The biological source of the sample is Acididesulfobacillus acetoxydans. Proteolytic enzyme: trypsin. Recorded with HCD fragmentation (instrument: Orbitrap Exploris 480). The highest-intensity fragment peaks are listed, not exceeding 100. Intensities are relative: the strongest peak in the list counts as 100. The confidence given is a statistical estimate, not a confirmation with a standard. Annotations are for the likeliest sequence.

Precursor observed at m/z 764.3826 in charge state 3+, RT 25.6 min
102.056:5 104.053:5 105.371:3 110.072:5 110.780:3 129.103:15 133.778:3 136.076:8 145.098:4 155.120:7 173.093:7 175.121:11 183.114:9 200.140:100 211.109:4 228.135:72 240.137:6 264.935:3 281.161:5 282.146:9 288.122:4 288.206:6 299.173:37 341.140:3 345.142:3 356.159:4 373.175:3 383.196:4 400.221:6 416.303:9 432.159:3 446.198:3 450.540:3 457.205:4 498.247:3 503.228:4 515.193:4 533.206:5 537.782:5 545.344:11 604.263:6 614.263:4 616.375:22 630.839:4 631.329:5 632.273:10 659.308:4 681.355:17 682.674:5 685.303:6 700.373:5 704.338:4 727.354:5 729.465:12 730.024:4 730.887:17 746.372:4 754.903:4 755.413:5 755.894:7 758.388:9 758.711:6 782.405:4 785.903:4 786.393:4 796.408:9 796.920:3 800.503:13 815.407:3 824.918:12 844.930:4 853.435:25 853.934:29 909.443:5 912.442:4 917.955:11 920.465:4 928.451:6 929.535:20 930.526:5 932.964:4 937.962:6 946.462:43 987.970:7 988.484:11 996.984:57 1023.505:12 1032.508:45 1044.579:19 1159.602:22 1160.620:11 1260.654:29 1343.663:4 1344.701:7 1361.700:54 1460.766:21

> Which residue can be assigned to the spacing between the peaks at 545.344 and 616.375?
With a residue mass of 71.037, alanine (A) matches the gap of 71.031.

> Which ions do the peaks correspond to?
175.121,y1 +R
288.206,y2 +I
416.303,y3 +K
545.344,y4 +E
616.375,y5 +A
729.465,y6 +L
800.503,y7 +A
929.535,y8 +E
1044.579,y9 +D
1159.602,y10 +D
1260.654,y11 +T
1361.700,y12 +T
681.355,y12^2
1460.766,y13 +V
730.887,y13^2
796.408,y14^2 +M
824.918,y15^2 +G
853.435,y16^2 +G
917.955,y17^2 +E
946.462,y18^2 +G
996.984,y19^2 +T
1032.508,y20^2 +A
228.135,b2 +NL
299.173,b3 +A
400.221,b4 +T
909.443,y17-NH3^2
987.970,y19-H2O^2
988.484,y19-NH3^2
1023.505,y20-H2O^2
211.109,b2-NH3
281.161,b3-H2O
282.146,b3-NH3
383.196,b4-NH3
200.140,a2
758.388,p-H2O^3
758.711,p-NH3^3
145.098,internal AT-CO
173.093,internal AT
288.122,internal TGE
345.142,internal TGEG
102.056,imm(E)
104.053,imm(M)
853.934,y16^2 13C

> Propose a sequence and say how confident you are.
NLATGEGGMVTTDDEALAEKIR 99%